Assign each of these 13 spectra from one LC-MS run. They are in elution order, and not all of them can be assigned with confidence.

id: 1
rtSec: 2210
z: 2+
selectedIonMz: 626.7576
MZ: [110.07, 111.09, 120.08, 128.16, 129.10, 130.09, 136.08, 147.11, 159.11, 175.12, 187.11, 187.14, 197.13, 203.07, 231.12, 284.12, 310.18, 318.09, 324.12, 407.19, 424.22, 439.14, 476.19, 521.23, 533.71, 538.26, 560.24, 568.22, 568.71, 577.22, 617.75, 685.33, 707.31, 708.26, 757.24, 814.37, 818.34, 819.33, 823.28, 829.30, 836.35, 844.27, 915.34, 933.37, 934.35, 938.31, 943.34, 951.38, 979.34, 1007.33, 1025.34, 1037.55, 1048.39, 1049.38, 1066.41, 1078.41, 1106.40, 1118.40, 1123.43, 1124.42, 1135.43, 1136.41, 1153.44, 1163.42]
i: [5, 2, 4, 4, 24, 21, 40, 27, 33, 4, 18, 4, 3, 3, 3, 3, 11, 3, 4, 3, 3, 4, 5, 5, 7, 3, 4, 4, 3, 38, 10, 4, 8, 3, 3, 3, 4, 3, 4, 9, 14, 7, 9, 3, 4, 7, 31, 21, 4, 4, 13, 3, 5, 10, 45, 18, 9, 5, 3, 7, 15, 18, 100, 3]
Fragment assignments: 120.08 imm. F | 129.10 y1-H2O | 130.09 y1-NH3 | 136.08 imm. Y | 147.11 y1 | 159.11 a2 | 187.11 b2 | 203.07 int. SD | 284.12 b3-H2O | 310.18 y2 | 318.09 int. SDD | 407.19 y3-NH3 | 424.22 y3 | 476.19 y7(2+) | 521.23 y4-NH3 | 533.71 y8(2+) | 538.26 y4 | 568.71 y9-NH3(2+) | 577.22 y9(2+) | 617.75 parent-H2O(2+) | 685.33 y5 | 818.34 y6-H2O | 819.33 y6-NH3 | 829.30 b7 | 836.35 y6 | 915.34 a8 | 933.37 y7-H2O | 934.35 y7-NH3 | 943.34 b8 | 951.38 y7 | 1048.39 y8-H2O | 1049.38 y8-NH3 | 1066.41 y8 | 1078.41 a9 | 1106.40 b9 | 1135.43 y9-H2O | 1136.41 y9-NH3 | 1153.44 y9
ID: VSDDEFNNYK with a sodium ion in place of a proton (+21.982 Da) (unlocalised), probability 90%

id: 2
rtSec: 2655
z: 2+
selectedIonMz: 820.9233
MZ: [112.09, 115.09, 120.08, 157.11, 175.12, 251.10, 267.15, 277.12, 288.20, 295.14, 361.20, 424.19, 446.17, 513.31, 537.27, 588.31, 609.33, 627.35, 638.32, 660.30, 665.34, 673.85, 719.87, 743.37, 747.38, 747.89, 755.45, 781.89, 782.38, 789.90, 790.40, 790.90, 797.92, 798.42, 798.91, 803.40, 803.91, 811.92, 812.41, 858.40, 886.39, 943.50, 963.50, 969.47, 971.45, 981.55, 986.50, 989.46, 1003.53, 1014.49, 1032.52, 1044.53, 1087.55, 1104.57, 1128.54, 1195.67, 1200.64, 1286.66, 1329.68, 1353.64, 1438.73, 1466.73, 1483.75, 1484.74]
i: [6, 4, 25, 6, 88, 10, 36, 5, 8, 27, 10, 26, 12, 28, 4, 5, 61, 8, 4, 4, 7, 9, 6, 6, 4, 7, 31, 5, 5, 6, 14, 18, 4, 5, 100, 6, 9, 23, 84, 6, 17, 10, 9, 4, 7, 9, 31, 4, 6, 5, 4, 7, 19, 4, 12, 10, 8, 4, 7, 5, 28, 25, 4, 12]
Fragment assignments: 112.09 imm. R-NH3 | 120.08 imm. F | 157.11 y1-H2O | 175.12 y1 | 267.15 a2 | 277.12 int. FE | 288.20 y2 | 295.14 b2 | 424.19 b3 | 513.31 y4 | 537.27 b4 | 609.33 y10(2+) | 627.35 y5 | 638.32 b5 | 665.34 y11-NH3(2+) | 673.85 y11(2+) | 747.38 y12(2+) | 755.45 y6 | 811.92 parent-H2O(2+) | 812.41 parent-NH3(2+) | 858.40 a7 | 886.39 b7 | 986.50 y8-NH3 | 1003.53 y8 | 1014.49 b8 | 1087.55 y9-NH3 | 1104.57 y9 | 1128.54 b9 | 1200.64 y10-NH3 | 1329.68 y11-NH3 | 1353.64 b11 | 1438.73 a12 | 1466.73 b12
ID: FFEITPEKNPQLR with a sodium ion in place of a proton (+21.982 Da) (unlocalised), probability 90%

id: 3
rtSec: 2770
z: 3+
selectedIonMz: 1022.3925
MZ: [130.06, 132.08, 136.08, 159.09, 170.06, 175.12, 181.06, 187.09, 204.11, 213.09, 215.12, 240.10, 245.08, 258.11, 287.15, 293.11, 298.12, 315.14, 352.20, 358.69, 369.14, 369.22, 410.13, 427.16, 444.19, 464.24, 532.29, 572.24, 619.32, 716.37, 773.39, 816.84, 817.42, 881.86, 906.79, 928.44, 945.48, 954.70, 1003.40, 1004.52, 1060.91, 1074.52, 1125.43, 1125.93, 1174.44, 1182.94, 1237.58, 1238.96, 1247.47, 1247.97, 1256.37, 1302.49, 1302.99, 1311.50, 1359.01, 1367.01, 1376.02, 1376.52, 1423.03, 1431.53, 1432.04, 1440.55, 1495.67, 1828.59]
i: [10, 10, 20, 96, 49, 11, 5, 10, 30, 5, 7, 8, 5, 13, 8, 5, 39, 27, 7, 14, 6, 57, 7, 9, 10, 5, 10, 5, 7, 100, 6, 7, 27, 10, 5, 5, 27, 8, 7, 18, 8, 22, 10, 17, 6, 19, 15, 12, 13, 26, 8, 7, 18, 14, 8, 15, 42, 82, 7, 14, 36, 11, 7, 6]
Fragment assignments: 136.08 imm. Y | 159.09 imm. W | 175.12 y1 | 240.10 int. QE-H2O | 245.08 int. ED | 258.11 int. QE | 287.15 a2 | 293.11 int. EY | 298.12 b2-NH3 | 315.14 b2 | 352.20 y3-NH3 | 358.69 y6(2+) | 369.22 y3 | 427.16 b3-NH3 | 444.19 b3 | 464.24 y8-H2O(2+) | 532.29 y4 | 572.24 b4 | 619.32 y5 | 716.37 y6 | 816.84 y13(2+) | 817.42 y7 | 945.48 y8 | 1003.40 y16(2+) | 1060.91 y17(2+) | 1074.52 y9 | 1125.43 y18(2+) | 1125.93 y18(2+) isotope | 1174.44 y19-NH3(2+) | 1182.94 y19(2+) | 1237.58 y10 | 1238.96 y20-NH3(2+) | 1247.47 y20(2+) | 1247.97 y20(2+) isotope | 1302.49 y21-H2O(2+) | 1302.99 y21-NH3(2+) | 1311.50 y21(2+) | 1367.01 y22-H2O(2+) | 1376.02 y22(2+) | 1376.52 y22(2+) isotope | 1431.53 y23-NH3(2+) | 1432.04 y23-NH3(2+) isotope | 1495.67 y12 | 1828.59 b14
ID: WQEQEDEDEDEDEEYEQTPSYPPR with a sodium ion in place of a proton (+21.982 Da) (unlocalised), probability 90%

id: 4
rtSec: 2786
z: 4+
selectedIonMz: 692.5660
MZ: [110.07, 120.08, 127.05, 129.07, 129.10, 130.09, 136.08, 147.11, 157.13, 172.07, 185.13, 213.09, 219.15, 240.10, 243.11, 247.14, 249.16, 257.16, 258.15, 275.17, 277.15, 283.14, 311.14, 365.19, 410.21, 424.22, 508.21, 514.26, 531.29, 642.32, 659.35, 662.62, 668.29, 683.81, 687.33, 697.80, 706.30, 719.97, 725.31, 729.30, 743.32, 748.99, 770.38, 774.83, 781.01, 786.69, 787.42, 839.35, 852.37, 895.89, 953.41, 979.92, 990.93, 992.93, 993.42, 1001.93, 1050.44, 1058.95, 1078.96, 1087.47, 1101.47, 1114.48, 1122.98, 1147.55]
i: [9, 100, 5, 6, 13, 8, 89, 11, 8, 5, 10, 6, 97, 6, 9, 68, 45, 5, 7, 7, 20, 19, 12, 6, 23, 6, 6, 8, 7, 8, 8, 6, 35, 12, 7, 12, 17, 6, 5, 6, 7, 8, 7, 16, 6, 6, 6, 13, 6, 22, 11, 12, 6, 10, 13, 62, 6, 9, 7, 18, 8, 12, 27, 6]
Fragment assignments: none made
ID: unassigned

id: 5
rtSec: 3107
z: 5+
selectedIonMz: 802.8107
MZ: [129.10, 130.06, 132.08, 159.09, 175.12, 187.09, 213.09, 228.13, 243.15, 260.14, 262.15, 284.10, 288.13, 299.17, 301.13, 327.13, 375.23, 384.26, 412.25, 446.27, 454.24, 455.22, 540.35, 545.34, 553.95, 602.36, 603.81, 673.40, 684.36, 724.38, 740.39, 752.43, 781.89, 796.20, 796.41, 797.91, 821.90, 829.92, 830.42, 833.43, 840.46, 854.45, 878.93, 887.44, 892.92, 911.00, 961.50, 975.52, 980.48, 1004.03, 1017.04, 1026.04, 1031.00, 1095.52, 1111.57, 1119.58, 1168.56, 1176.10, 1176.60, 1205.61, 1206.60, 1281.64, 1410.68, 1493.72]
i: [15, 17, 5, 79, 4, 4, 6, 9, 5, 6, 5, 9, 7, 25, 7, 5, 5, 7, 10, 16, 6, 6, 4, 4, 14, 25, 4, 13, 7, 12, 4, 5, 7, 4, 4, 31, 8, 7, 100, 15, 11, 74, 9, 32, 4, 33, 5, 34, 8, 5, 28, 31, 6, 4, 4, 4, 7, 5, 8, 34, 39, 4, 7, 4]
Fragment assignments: 159.09 imm. W | 175.12 y1 | 213.09 int. PD | 228.13 b2 | 243.15 int. NK | 260.14 int. TW-CO | 262.15 y2 | 288.13 int. TW | 299.17 b3 | 301.13 int. WN | 327.13 int. PDN | 375.23 y3 | 384.26 a4 | 412.25 b4 | 446.27 y4 | 455.22 int. KPDN | 540.35 b5 | 545.34 y5 | 553.95 y15(3+) | 602.36 y6 | 673.40 y7 | 684.36 b19(3+) | 724.38 y13(2+) | 752.43 b7 | 781.89 y14(2+) | 797.91 b15(2+) | 821.90 y15-NH3(2+) | 830.42 y15(2+) | 833.43 y8 | 854.45 b16(2+) | 878.93 y16-NH3(2+) | 887.44 y16(2+) | 911.00 b17(2+) | 961.50 y9 | 975.52 b18(2+) | 980.48 y17(2+) | 1017.04 b19-H2O(2+) | 1026.04 b19(2+) | 1031.00 y18(2+) | 1095.52 y19(2+) | 1176.10 b21(2+) | 1176.60 b21(2+) isotope | 1205.61 y11 | 1206.60 y11 isotope
ID: LNALKPDNRIESEGGLIETWNPN[+0.9840]NKPFQC[+57.0215]AGVALSR, probability 75% / LNALKPDNRIESEGGLIETWNPNN[+0.9840]KPFQC[+57.0215]AGVALSR, probability 20%

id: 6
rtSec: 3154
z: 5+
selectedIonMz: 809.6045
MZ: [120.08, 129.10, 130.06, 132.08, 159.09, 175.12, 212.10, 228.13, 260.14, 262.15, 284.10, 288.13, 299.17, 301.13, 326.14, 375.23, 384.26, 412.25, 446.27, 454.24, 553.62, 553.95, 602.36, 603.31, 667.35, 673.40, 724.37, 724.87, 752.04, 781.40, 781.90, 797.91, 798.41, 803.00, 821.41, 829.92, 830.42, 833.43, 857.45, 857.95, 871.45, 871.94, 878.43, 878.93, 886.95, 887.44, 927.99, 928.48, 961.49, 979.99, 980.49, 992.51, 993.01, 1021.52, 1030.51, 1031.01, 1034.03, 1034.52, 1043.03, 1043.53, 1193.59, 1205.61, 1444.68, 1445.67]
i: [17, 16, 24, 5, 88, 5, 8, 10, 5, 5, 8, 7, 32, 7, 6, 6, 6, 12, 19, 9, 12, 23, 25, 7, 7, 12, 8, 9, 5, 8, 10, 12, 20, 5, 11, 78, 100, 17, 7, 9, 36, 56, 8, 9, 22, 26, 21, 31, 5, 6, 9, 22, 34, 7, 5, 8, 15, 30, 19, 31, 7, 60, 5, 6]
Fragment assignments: 120.08 imm. F | 159.09 imm. W | 175.12 y1 | 212.10 int. PN | 228.13 b2 | 260.14 int. TW-CO | 262.15 y2 | 288.13 int. TW | 299.17 b3 | 326.14 int. PNN | 375.23 y3 | 384.26 a4 | 412.25 b4 | 446.27 y4 | 454.24 int. PNNK | 553.62 y15(3+) | 553.95 y15(3+) isotope | 602.36 y6 | 603.31 y11(2+) | 667.35 y12(2+) | 673.40 y7 | 724.37 y13(2+) | 724.87 y13(2+) isotope | 781.40 y14(2+) | 781.90 y14(2+) isotope | 797.91 b15(2+) | 798.41 b15(2+) isotope | 821.41 y15-NH3(2+) | 829.92 y15(2+) | 830.42 y15(2+) isotope | 833.43 y8 | 871.45 b16(2+) | 871.94 b16(2+) isotope | 878.43 y16-H2O(2+) | 878.93 y16-H2O(2+) isotope | 887.44 y16(2+) | 927.99 b17(2+) | 928.48 b17(2+) isotope | 961.49 y9 | 980.49 y17(2+) | 992.51 b18(2+) | 993.01 b18(2+) isotope | 1031.01 y18(2+) | 1034.03 b19-H2O(2+) | 1034.52 b19-NH3(2+) | 1043.03 b19(2+) | 1043.53 b19(2+) isotope | 1193.59 b21(2+) | 1205.61 y11
ID: LNALKPDNRIESEGGFIETWN[+0.9840]PNNKPFQC[+57.0215]AGVALSR, probability 45% / LNALKPDN[+0.9840]RIESEGGFIETWNPNNKPFQC[+57.0215]AGVALSR, probability 20% / LNALKPDNRIESEGGFIETWNPNNKPFQC[+57.0215]AGVALSR at M+1, probability 10% / other, probability 25%

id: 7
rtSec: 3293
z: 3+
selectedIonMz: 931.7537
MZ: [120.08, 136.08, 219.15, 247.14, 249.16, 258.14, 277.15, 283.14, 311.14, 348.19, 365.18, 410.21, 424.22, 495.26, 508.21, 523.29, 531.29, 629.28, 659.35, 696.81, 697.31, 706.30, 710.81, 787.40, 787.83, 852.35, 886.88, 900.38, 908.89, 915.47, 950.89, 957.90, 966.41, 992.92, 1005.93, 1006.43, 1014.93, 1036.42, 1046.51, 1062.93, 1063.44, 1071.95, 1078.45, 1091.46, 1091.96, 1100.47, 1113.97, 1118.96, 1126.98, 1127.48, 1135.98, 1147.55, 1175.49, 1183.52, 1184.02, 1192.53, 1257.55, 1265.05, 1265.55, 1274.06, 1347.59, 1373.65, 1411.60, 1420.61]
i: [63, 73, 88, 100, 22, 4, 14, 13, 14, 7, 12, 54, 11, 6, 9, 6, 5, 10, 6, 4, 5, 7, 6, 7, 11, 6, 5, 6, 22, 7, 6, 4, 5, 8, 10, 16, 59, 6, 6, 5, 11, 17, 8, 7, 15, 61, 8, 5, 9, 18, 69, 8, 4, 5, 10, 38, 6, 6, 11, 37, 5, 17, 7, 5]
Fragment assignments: 120.08 imm. F | 136.08 imm. Y | 219.15 a2 | 247.14 b2 | 249.16 int. YL-CO | 258.14 y2-NH3 | 277.15 int. YL | 283.14 int. FY-CO | 311.14 int. FY | 348.19 int. YLA | 410.21 b3 | 424.22 int. FYL | 495.26 int. FYLA | 523.29 b4 | 531.29 y4 | 659.35 y5 | 787.40 y6 | 852.35 y13(2+) | 900.38 y14-NH3(2+) | 908.89 y14(2+) | 915.47 y7 | 957.90 y15-NH3(2+) | 966.41 y15(2+) | 1005.93 y16-H2O(2+) | 1006.43 y16-NH3(2+) | 1014.93 y16(2+) | 1046.51 y8 | 1063.44 y17-NH3(2+) | 1071.95 y17(2+) | 1091.46 y18-H2O(2+) | 1091.96 y18-NH3(2+) | 1100.47 y18(2+) | 1126.98 y19-H2O(2+) | 1127.48 y19-NH3(2+) | 1135.98 y19(2+) | 1147.55 y9 | 1183.52 y20-H2O(2+) | 1184.02 y20-NH3(2+) | 1192.53 y20(2+) | 1257.55 b11 | 1265.05 y21-H2O(2+) | 1265.55 y21-NH3(2+) | 1274.06 y21(2+) | 1347.59 y22(2+) | 1373.65 y11 | 1420.61 b12
ID: VFYLAGNPDIEYPETMQQQQQQK plus a calcium ion in place of two protons (+37.947 Da), site not determined, probability 90%

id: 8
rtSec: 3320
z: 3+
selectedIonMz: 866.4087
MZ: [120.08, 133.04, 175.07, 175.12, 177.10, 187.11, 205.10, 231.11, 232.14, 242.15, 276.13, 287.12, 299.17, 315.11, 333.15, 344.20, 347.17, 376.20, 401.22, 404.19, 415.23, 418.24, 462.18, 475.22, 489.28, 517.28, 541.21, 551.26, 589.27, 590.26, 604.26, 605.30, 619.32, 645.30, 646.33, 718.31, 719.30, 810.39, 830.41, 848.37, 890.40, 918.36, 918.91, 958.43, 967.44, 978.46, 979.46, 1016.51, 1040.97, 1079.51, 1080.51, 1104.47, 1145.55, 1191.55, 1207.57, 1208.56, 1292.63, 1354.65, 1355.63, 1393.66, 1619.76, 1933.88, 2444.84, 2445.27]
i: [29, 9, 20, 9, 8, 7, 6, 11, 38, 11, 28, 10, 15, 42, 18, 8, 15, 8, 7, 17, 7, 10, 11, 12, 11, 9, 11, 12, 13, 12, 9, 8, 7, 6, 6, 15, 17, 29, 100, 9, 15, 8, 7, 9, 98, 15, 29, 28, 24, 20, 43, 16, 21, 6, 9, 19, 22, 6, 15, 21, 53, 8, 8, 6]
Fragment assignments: 120.08 imm. F | 133.04 imm. C(cam) | 175.07 int. SS | 175.12 y1 | 177.10 int. GF-CO | 205.10 int. GF | 242.15 b3 | 276.13 int. GFA | 299.17 b4 | 315.11 int. PGC[+57.0215] | 462.18 int. FPGC[+57.0215] | 489.28 a6 | 517.28 b6 | 541.21 int. PGC[+57.0215]PE | 604.26 int. PETFE | 605.30 y5 | 646.33 b7-H2O | 810.39 y13(2+) | 830.41 y7 | 890.40 y14(2+) | 918.91 y15(2+) | 958.43 y16-H2O(2+) | 967.44 y16(2+) | 978.46 b10 | 1016.51 y8 | 1040.97 y17(2+) | 1145.55 y9 | 1292.63 y10 | 1393.66 y11 | 1619.76 y13 | 1933.88 y16
ID: GAIGFAFPGC[+57.0215]PETFEK[+58.0055]PQQQSSR, probability 75% / other, probability 25%

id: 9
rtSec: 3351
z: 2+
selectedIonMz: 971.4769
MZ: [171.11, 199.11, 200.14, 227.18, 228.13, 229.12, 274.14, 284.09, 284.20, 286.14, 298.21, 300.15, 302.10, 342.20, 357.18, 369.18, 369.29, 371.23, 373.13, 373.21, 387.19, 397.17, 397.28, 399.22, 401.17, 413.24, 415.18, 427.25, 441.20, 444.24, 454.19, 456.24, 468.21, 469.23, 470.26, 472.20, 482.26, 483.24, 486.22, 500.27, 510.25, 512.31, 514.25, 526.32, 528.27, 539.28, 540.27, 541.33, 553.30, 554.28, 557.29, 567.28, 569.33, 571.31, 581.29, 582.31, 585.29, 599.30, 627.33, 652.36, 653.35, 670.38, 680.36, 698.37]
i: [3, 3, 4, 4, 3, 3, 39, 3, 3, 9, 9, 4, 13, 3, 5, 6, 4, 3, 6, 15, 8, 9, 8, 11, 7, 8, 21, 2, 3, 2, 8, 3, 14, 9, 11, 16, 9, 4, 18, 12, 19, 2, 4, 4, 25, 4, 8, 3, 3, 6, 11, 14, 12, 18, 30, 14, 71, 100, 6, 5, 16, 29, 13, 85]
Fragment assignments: none made
ID: not identified

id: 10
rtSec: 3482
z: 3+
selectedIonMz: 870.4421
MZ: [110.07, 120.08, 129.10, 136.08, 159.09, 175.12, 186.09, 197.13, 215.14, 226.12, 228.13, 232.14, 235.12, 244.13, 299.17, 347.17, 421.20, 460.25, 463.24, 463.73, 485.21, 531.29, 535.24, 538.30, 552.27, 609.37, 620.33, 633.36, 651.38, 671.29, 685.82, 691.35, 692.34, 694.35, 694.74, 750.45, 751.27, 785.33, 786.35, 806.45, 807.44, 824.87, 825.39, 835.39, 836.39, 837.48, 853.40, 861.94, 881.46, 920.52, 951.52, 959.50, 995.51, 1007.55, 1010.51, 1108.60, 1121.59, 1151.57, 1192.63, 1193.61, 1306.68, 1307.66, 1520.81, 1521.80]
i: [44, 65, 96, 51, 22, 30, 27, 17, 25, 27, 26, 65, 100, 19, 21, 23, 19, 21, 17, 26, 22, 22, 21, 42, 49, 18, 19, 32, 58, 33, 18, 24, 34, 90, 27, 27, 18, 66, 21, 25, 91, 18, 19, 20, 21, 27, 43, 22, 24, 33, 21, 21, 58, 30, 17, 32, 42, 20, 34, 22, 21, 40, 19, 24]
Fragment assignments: 110.07 imm. H | 120.08 imm. F | 136.08 imm. Y | 175.12 y1 | 226.12 b2-H2O | 232.14 y2 | 244.13 b2 | 299.17 int. LNA | 347.17 y3 | 460.25 y4 | 463.73 b8(2+) | 531.29 y5 | 692.34 b6 | 694.35 y6 | 807.44 y7 | 836.39 b15-H2O(2+) | 920.52 y8 | 959.50 y17(2+) | 1007.55 y9 | 1121.59 y10 | 1192.63 y11 | 1306.68 y12 | 1520.81 y14 | 1521.80 y14 isotope
ID: KN[+0.9840]AMFVPHYTLNANSIIYALN[+0.9840]GR, probability 90%
Modifications: deamidation on N2 and deamidation on N21 | Explained intensity: 41% | Stretches of unproven order: K1-N2, A3-V6, P7-H8, T10-L11

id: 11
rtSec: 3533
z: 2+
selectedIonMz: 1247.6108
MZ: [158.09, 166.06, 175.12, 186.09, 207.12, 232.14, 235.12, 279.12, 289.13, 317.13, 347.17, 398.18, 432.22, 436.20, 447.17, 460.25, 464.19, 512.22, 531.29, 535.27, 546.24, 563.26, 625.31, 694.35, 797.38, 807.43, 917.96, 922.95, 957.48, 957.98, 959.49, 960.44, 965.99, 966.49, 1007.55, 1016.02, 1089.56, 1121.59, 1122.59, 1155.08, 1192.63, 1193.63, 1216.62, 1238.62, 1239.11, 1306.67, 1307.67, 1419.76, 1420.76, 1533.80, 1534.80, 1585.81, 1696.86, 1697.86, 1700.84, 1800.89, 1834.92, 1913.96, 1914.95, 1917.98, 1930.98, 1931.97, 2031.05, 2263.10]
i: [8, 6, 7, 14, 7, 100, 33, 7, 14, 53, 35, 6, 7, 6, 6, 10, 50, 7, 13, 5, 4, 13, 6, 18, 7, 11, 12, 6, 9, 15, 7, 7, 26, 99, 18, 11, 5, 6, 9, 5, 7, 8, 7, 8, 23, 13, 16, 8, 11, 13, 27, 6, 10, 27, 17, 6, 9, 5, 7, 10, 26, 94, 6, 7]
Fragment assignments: 158.09 a2 | 175.12 y1 | 186.09 b2 | 207.12 int. PH-CO | 232.14 y2 | 235.12 int. PH | 279.12 int. MF | 289.13 a3 | 317.13 b3 | 347.17 y3 | 398.18 int. PHY | 436.20 a4 | 447.17 b4-NH3 | 460.25 y4 | 464.19 b4 | 512.22 int. PHYN | 531.29 y5 | 535.27 a5 | 546.24 b5-NH3 | 563.26 b5 | 625.31 int. PHYNL | 694.35 y6 | 797.38 b7 | 807.43 y7 | 917.96 y16(2+) | 957.48 y17-H2O(2+) | 957.98 y17-NH3(2+) | 960.44 b8 | 966.49 y17(2+) | 1007.55 y9 | 1016.02 y18(2+) | 1089.56 y19(2+) | 1122.59 y10 | 1155.08 y20(2+) | 1193.63 y11 | 1238.62 parent-H2O(2+) | 1239.11 parent-NH3(2+) | 1307.67 y12 | 1420.76 y13 | 1534.80 y14 | 1697.86 y15 | 1800.89 b16 | 1834.92 y16 | 1913.96 y17-H2O | 1914.95 y17-NH3 | 1931.97 y17 | 2031.05 y18 | 2263.10 b20
ID: NAMFVPHYNLNAN[+0.9840]SIIYALN[+0.9840]GR, probability 70% / NAMFVPHYNLN[+0.9840]ANSIIYALN[+0.9840]GR, probability 15% / NAMFVPHYN[+0.9840]LNANSIIYALN[+0.9840]GR, probability 10%

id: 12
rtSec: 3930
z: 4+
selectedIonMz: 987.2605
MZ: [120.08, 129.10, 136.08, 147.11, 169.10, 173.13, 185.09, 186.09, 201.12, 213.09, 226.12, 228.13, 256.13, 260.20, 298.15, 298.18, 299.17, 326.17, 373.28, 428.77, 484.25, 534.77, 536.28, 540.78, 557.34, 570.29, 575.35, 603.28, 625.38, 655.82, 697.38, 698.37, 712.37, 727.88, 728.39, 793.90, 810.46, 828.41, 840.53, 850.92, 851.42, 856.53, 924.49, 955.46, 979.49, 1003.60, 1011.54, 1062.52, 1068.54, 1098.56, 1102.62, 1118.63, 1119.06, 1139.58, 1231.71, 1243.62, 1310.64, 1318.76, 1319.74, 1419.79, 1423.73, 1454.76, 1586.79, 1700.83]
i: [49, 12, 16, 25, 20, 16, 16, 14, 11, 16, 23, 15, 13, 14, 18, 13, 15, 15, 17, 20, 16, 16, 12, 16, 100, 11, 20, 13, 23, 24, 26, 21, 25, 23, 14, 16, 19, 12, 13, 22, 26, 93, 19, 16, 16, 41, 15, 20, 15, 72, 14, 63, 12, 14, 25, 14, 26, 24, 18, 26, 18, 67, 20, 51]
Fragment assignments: 120.08 imm. F | 129.10 y1-H2O | 136.08 imm. Y | 147.11 y1 | 169.10 int. PA | 173.13 int. SI-CO | 185.09 int. SP | 186.09 int. GQ | 201.12 int. SI | 213.09 int. PD | 226.12 int. PQ | 228.13 int. NI | 260.20 y2 | 299.17 int. IGQ | 326.17 int. PDI | 373.28 y3 | 428.77 y7(2+) | 484.25 int. PALW[+15.9949] | 540.78 b10-H2O(2+) | 557.34 y4-H2O | 575.35 y4 | 603.28 int. PDIYN | 625.38 b5 | 655.82 b12(2+) | 712.37 b13(2+) | 793.90 b14(2+) | 810.46 b7 | 850.92 b15(2+) | 851.42 b15(2+) isotope | 856.53 y7 | 924.49 b8 | 1003.60 y8 | 1011.54 b9 | 1062.52 b20-NH3(2+) | 1098.56 b10 | 1118.63 y9 | 1119.06 b21-NH3(2+) | 1231.71 y10 | 1310.64 b12 | 1419.79 y12 | 1423.73 b13 | 1586.79 b14 | 1700.83 b15
ID: LRQNIGQNSSPDIYNPQAGSITTATSLDFPALW[+15.9949]LLK, probability 90%
Modifications: oxidation on W33 | Explained intensity: 74% | Stretches of unproven order: L1-I5, G6-Q7, P11-D12, P16-A24, T25-S26, P30-L32

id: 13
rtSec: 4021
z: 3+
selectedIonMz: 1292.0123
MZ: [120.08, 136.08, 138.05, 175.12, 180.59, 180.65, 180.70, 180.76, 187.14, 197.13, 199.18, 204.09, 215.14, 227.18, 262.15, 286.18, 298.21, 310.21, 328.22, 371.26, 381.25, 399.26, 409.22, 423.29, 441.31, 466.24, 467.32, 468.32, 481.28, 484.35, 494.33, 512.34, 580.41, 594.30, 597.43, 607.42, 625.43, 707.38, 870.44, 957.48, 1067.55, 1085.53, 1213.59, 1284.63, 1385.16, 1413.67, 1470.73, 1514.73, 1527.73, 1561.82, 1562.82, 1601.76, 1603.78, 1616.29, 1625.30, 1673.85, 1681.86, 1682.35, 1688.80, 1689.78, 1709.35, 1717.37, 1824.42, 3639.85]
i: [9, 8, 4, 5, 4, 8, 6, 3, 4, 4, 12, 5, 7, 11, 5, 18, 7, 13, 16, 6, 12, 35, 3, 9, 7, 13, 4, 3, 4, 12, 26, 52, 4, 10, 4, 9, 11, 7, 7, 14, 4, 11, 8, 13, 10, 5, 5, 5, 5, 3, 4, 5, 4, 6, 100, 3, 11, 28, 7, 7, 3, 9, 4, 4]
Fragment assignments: 120.08 imm. F | 136.08 imm. Y | 175.12 y1 | 187.14 int. IT-CO | 197.13 int. PV | 199.18 a2 | 215.14 int. IT | 227.18 b2 | 262.15 y2 | 286.18 int. TLA | 298.21 int. LAI | 310.21 b3-H2O | 328.22 b3 | 381.25 int. AIPV | 399.26 int. ITLA | 409.22 y3 | 423.29 b4-H2O | 441.31 b4 | 466.24 y4 | 481.28 int. PVNK[+42.0106] | 484.35 a5 | 494.33 b5-H2O | 512.34 b5 | 594.30 y5 | 597.43 a6 | 607.42 b6-H2O | 625.43 b6 | 707.38 y6 | 870.44 y7 | 957.48 y8 | 1085.53 y9 | 1213.59 y10 | 1284.63 y11 | 1385.16 y24(2+) | 1413.67 y12 | 1514.73 y13 | 1601.76 y14 | 1616.29 y28-H2O(2+) | 1625.30 y28(2+) | 1688.80 y15 | 1717.37 y30(2+) | 1824.42 y32(2+)
ID: LITLAIPVNK[+42.0106]PGRFESFFLSSTEAQQSYLQGFSR, probability 90%
Modifications: acetylation on K10 | Explained intensity: 81% | Stretches of unproven order: P7-K10, P11-L19

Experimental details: The sample: organism: Glycine max; material: soybean protein isolate; extract: alkaline extraction, acid precipitation, soluble at pH 7.2, ultrafiltration 3 kDa. The digesting enzyme was trypsin. Fragmentation was carried out by HCD, with Orbitrap Exploris 480 as the instrument.